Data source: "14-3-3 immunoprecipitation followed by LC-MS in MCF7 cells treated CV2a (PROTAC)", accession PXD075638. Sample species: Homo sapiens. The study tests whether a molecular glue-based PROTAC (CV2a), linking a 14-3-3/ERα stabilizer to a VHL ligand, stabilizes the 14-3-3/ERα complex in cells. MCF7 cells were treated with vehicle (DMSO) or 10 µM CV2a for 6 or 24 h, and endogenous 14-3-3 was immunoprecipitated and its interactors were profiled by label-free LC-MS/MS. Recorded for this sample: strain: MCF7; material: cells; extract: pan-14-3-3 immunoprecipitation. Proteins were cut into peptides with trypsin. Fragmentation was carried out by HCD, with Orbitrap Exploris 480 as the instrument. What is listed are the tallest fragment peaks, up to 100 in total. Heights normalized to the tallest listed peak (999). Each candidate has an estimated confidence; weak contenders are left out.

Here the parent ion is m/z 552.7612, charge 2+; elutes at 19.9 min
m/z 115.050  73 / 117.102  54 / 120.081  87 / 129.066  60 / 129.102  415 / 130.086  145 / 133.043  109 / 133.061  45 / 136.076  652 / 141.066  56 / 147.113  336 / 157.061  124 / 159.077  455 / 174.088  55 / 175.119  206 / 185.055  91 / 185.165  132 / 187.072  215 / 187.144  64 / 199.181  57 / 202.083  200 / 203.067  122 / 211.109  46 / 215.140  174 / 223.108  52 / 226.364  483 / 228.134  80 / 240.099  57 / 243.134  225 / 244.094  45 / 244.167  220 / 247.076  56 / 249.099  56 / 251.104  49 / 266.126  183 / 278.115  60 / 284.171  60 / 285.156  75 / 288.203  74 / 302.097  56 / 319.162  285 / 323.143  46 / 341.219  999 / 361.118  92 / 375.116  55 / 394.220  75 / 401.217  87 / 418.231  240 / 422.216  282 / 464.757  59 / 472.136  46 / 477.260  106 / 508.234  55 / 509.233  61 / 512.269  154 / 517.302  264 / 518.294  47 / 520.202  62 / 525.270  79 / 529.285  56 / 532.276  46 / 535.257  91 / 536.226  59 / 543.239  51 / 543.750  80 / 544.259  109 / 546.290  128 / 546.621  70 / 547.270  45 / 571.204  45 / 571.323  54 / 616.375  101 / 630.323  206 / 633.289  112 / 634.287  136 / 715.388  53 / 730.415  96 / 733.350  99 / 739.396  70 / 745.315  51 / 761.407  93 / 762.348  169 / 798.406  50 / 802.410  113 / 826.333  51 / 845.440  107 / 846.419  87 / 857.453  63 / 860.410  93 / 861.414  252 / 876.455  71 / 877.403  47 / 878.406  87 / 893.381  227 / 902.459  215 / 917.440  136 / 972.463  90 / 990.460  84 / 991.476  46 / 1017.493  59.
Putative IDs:
1. SN[+0.9840]GDNVVVGDK (99%)
Error: -1.5 ppm | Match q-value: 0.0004 | Protein: Inositol 1,4,5-trisphosphate-gated calcium channel ITPR3 (ITPR3, Q14573) | Position in protein: 172-182 | Organism: Homo sapiens
Assigned peaks:
| m/z | ion |
|---|---|
| 129.102 | y1-18 |
| 130.086 | y1-17 |
| 147.113 | y1 |
| 185.055 | b2-18 |
| 203.067 | b2 |
| 319.162 | y3 |
| 375.116 | b4 |
| 418.231 | y4 |
| 472.136 | b5-17 |
| 517.302 | y5 |
| 543.750 | precursor-18^2 |
| 544.259 | precursor-17^2 |
| 571.204 | b6-17 |
| 616.375 | y6 |
| 730.415 | y7 |
| 845.440 | y8 |
| 902.459 | y9 |
| 1017.493 | y10 |